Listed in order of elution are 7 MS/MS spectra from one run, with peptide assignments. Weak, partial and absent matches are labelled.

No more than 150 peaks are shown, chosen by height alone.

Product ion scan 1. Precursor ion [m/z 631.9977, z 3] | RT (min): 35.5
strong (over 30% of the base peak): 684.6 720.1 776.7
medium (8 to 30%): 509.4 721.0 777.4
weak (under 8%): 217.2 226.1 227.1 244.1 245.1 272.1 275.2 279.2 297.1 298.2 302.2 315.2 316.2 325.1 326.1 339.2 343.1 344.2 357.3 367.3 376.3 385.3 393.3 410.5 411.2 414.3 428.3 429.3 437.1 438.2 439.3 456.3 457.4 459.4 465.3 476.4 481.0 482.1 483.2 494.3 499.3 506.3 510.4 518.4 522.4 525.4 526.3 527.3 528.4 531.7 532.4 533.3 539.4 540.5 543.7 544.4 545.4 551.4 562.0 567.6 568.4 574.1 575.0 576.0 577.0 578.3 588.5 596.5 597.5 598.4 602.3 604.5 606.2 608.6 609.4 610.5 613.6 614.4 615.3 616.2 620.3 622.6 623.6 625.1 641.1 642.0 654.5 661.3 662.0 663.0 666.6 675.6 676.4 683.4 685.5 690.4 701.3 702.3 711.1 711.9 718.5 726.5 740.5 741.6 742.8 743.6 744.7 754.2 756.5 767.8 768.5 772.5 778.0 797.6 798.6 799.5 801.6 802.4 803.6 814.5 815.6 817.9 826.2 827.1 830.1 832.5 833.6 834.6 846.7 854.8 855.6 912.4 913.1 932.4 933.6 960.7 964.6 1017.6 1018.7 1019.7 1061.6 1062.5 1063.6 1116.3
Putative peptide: AN[Deamidated]GVIASSAGNHAQGVALGAK
Reliability: good, 95%
Mass error: +0.4 ppm
Explained intensity: 54%
Measured neutral mass: 1892.971 Da
Peak identities: 615.3 (y7) | 562.0 (y12++) | 684.6 (y15++) | 720.1 (y16++) | 776.7 (y17++) | 826.2 (y18++) | 244.1 (b3) | 343.1 (b4) | 456.3 (b5) | 527.3 (b6) | 614.4 (b7) | 718.5 (b16++) | 325.1 (b4-H2O) | 438.2 (b5-H2O) | 509.4 (b6-H2O) | 439.3 (b5-H2O isotope) | 457.4 (b5 isotope) | 510.4 (b6-H2O isotope) | 528.4 (b6 isotope) | 616.2 (y7 isotope)

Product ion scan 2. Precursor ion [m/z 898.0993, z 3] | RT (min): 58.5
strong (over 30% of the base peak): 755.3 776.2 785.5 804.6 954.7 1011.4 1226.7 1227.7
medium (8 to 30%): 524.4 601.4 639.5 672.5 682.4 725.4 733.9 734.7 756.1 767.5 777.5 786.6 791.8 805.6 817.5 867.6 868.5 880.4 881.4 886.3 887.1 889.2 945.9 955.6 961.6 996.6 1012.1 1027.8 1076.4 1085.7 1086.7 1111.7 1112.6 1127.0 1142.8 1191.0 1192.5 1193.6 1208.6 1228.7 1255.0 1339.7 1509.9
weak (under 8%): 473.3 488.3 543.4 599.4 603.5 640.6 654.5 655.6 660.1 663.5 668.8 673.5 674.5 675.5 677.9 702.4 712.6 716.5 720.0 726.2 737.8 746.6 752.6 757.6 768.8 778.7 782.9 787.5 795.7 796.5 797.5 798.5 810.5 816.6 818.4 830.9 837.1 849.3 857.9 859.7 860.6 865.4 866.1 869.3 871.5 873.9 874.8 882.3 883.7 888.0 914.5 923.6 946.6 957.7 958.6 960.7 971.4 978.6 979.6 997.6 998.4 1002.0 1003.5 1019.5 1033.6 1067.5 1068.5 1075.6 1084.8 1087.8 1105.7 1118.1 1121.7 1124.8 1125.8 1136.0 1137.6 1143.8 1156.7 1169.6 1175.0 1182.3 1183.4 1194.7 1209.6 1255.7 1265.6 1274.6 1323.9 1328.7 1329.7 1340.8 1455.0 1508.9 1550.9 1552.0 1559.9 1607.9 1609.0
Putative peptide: ALKETEIN[Deamidated]GQGPNIDDEDIDTLYK
Reliability: good, 85%
Alternatives: ALKETEINGQ[Deamidated]GPNIDDEDIDTLYK, speculative, 5%
These differ only in where the modification sits.
Mass error: -0.1 ppm
Explained intensity: 46%
Measured neutral mass: 2691.276 Da
Peak identities (top candidate): 524.4 (y4) | 639.5 (y5) | 752.6 (y6) | 867.6 (y7) | 996.6 (y8) | 1111.7 (y9) | 1226.7 (y10) | 1339.7 (y11) | 1550.9 (y13) | 776.2 (y13++) | 1607.9 (y14) | 804.6 (y14++) | 954.7 (y17++) | 1011.4 (y18++) | 1075.6 (y19++) | 1191.0 (y21++) | 1255.0 (y22++) | 672.5 (b6) | 785.5 (b7) | 1085.7 (b10) | 1142.8 (b11) | 733.9 (b14++) | 791.8 (b15++) | 1027.8 (b19++) | 1192.5 (b22++) | 978.6 (y8-H2O) | 1208.6 (y10-H2O) | 654.5 (b6-H2O) | 640.6 (y5 isotope) | 673.5 (b6 isotope) | 786.6 (b7 isotope) | 997.6 (y8 isotope) | 1086.7 (b10 isotope) | 1143.8 (b11 isotope) | 1209.6 (y10-H2O isotope) | 1227.7 (y10 isotope) | 1340.8 (y11 isotope) | 1552.0 (y13 isotope) | 1609.0 (y14 isotope)

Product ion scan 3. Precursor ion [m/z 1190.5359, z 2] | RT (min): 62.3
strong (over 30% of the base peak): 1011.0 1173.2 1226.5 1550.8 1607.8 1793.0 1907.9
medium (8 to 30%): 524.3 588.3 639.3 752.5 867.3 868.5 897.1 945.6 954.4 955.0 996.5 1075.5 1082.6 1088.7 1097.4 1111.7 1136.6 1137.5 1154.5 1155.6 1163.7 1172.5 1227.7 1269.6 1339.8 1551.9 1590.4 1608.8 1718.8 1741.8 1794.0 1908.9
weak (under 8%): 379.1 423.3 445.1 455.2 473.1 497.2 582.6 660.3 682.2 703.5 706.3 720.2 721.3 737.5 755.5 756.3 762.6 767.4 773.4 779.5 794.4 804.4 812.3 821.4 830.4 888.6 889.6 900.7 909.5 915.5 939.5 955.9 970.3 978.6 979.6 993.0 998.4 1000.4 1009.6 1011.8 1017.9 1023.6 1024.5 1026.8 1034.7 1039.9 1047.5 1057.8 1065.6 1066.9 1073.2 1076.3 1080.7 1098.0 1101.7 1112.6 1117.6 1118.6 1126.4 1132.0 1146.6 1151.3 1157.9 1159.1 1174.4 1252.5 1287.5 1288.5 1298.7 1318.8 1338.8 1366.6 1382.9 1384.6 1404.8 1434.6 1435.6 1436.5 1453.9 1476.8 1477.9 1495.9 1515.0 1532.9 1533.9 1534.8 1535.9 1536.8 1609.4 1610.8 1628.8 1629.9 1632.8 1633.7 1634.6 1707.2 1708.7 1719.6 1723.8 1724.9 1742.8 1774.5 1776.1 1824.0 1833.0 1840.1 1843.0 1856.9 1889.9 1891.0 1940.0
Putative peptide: ETEIN[Deamidated]GQGPNIDDEDIDTLYK
Reliability: firm, 99%
Mass error: -1.2 ppm
Explained intensity: 60%
Measured neutral mass: 2379.057 Da
Peak identities: 423.3 (y3) | 524.3 (y4) | 639.3 (y5) | 752.5 (y6) | 867.3 (y7) | 996.5 (y8) | 1111.7 (y9) | 1226.5 (y10) | 1339.8 (y11) | 1550.8 (y13) | 1607.8 (y14) | 868.5 (y15++) | 1793.0 (y16) | 897.1 (y16++) | 1907.9 (y17) | 954.4 (y17++) | 1011.0 (y18++) | 1075.5 (y19++) | 588.3 (b5) | 773.4 (b7) | 830.4 (b8) | 1154.5 (b11) | 1269.6 (b12) | 1384.6 (b13) | 1628.8 (b15) | 1741.8 (b16) | 1856.9 (b17) | 1718.8 (y15-NH3) | 1889.9 (y17-H2O) | 945.6 (y17-H2O++) | 455.2 (b4-H2O) | 812.3 (b8-H2O) | 909.5 (b9-H2O) | 1136.6 (b11-H2O) | 1252.5 (b12-NH3) | 1366.6 (b13-H2O) | 1723.8 (b16-H2O) | 1112.6 (y9 isotope) | 1155.6 (b11 isotope) | 1227.7 (y10 isotope) | 1551.9 (y13 isotope) | 1608.8 (y14 isotope) | 1724.9 (b16-H2O isotope) | 1742.8 (b16 isotope) | 1794.0 (y16 isotope) | 1908.9 (y17 isotope)

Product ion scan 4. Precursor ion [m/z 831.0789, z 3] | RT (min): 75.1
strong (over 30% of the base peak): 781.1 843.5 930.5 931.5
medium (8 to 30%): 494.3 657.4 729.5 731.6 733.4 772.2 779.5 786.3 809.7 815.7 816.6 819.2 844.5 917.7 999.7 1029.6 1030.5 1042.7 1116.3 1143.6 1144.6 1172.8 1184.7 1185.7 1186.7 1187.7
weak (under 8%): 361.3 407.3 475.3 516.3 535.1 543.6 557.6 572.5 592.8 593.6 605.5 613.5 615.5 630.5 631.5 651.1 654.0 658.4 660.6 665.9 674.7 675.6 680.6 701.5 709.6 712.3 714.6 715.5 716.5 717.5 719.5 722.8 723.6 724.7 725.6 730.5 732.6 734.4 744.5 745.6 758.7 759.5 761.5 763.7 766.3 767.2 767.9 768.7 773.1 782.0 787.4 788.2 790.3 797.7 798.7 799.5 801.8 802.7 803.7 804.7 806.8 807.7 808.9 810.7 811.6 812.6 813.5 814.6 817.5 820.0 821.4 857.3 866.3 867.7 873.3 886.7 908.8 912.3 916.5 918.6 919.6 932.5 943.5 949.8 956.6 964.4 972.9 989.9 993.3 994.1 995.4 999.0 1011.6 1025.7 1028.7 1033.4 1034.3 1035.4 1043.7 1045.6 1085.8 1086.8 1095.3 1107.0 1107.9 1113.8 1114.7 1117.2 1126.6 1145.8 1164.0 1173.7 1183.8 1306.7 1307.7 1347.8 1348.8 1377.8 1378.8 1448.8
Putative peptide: VKDNFDLPLAAYNVSGEYSM[Oxidation]LK picked at isotope +1
Reliability: firm, 98%
Explained intensity: 51%
Measured neutral mass: 2490.215 Da (M+1 peak)
Peak identities: 407.3 (y3) | 494.3 (y4) | 657.4 (y5) | 786.3 (y6) | 843.5 (y7) | 930.5 (y8) | 1029.6 (y9) | 1143.6 (y10) | 1306.7 (y11) | 1377.8 (y12) | 1448.8 (y13) | 719.5 (b6) | 1113.8 (b10) | 1184.7 (b11) | 1347.8 (b12) | 731.6 (b13++) | 781.1 (b14++) | 917.7 (b17++) | 1116.3 (b20++) | 1172.8 (b21++) | 815.7 (b15-H2O++) | 1042.7 (b19++ or b9) | 658.4 (y5 isotope) | 787.4 (y6 isotope) | 844.5 (y7 isotope) | 931.5 (y8 isotope) | 1030.5 (y9 isotope) | 1114.7 (b10 isotope) | 1144.6 (y10 isotope) | 1185.7 (b11 isotope) | 1307.7 (y11 isotope) | 1348.8 (b12 isotope) | 1378.8 (y12 isotope)

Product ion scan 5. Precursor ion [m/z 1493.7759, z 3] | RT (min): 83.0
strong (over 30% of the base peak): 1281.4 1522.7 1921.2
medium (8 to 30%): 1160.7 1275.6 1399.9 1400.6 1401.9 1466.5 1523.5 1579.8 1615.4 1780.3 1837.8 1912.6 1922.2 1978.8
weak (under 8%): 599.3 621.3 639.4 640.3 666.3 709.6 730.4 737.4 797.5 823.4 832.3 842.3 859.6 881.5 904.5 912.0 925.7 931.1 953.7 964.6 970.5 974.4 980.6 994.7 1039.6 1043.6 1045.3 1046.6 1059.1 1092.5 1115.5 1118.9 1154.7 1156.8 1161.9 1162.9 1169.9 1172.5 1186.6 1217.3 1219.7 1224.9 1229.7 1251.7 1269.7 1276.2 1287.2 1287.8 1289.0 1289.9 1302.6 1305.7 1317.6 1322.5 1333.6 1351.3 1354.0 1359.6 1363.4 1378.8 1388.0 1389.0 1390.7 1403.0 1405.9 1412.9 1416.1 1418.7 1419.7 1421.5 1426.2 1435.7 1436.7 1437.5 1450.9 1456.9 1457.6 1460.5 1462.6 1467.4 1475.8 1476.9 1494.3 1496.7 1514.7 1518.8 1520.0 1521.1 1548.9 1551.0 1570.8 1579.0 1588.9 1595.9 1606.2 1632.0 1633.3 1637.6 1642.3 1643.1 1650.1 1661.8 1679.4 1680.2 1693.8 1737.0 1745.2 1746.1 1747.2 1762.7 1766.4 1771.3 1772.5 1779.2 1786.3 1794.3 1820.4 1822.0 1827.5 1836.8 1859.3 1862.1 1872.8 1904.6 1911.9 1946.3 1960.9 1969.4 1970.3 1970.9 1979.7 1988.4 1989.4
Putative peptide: TYQMDPAN[Deamidated]SNEAIIETELDILEGADILMVKPALSYLDIIR
Reliability: tentative, 50%
Alternatives: TYQMDPANSN[Deamidated]EAIIETELDILEGADILMVKPALSYLDIIR, speculative, 35%
Measured neutral mass: 4478.306 Da
Peak identities (top candidate): 1160.7 (y10) | 1289.0 (y11) | 1388.0 (y12) | 1632.0 (y14) | 1745.2 (y15) | 1988.4 (y18) | 1172.5 (y21++) | 1229.7 (y22++) | 1522.7 (y27++) | 1872.8 (y34++) | 1921.2 (y35++) | 1281.4 (y35+++) | 1978.8 (y36++) | 639.4 (b5) | 1436.7 (b13) | 1046.6 (y9-NH3) | 1399.9 (y38-H2O+++) | 1418.7 (b13-H2O) | 1419.7 (b13-NH3) | 1161.9 (y10 isotope) | 1289.9 (y11 isotope) | 1389.0 (y12 isotope) | 1437.5 (b13 isotope) | 1746.1 (y15 isotope)

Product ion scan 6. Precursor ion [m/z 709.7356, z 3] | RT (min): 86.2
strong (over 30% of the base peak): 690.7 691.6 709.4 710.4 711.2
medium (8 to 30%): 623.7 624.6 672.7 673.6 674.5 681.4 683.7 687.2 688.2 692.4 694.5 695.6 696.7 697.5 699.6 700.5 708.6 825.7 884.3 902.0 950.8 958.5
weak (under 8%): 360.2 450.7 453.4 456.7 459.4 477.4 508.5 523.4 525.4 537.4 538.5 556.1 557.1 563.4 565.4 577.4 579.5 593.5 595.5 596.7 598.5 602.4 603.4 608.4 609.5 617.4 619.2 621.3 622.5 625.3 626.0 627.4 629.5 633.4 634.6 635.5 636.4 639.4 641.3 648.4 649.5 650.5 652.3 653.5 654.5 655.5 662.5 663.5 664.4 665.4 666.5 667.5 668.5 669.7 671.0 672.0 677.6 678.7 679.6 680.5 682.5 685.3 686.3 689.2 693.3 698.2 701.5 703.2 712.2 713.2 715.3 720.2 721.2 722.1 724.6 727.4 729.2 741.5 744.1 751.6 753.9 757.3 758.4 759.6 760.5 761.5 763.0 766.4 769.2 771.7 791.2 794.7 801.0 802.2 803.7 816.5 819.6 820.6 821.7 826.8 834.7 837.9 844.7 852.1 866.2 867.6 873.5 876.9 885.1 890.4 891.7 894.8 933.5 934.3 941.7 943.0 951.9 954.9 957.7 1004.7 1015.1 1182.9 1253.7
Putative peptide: LLIIAEDVEGEALSTLVVNK picked at isotope +1
Reliability: good, 90%
Explained intensity: 10%
Measured neutral mass: 2126.185 Da (M+1 peak)
Peak identities: 360.2 (y3) | 673.6 (y6) | 760.5 (y7) | 950.8 (y18++) | 453.4 (b4) | 653.5 (b6) | 867.6 (b8) | 1253.7 (b12) | 884.3 (b17++) | 825.7 (b16-H2O++) | 654.5 (b6 isotope) | 674.5 (y6 isotope) | 761.5 (y7 isotope)

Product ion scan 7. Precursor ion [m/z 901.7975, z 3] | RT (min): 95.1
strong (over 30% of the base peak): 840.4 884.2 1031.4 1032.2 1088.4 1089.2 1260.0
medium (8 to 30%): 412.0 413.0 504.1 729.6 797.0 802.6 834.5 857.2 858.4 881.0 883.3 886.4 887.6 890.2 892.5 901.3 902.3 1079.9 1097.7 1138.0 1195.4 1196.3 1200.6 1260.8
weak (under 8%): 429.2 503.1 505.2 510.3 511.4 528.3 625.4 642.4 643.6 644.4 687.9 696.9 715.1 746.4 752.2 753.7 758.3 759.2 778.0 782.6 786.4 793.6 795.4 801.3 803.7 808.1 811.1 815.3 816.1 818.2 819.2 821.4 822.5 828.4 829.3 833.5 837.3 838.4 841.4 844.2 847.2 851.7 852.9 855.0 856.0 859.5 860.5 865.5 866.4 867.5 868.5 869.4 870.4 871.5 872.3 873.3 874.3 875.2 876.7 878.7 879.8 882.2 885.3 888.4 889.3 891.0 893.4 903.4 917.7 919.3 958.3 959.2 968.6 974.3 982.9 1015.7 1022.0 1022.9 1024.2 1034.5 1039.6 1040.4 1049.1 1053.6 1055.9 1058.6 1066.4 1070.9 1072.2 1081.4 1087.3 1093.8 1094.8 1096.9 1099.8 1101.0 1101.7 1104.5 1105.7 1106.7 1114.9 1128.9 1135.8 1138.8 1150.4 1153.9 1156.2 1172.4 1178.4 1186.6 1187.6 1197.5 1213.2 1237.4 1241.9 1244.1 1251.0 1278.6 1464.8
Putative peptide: AIEDVNPETVELHRPYVDDIHLK picked at isotope +1
Reliability: firm, 98%
Explained intensity: 27%
Measured neutral mass: 2702.371 Da (M+1 peak)
Peak identities: 1031.4 (y17++) | 1088.4 (y18++) | 1138.0 (y19++) | 1195.4 (y20++) | 1260.0 (y21++) | 840.4 (y21+++) | 429.2 (b4) | 528.3 (b5) | 642.4 (b6) | 868.5 (b8) | 802.6 (b14++) | 858.4 (y14-H2O++)

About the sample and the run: This sample is of Clostridioides difficile 630 origin. Recorded for this sample: strain: 630Δerm; material: cells; extract: cytosolic protein fraction; medium: brain heart infusion (BHI) complex medium; time: late exponential phase; internal standard: 15N-labelled cells grown on 15N-CDCM. Proteins were cut into peptides with trypsin. Mass spectrometer LTQ Orbitrap Velos, fragmentation CID. Fragment tolerance: 0.5 m/z.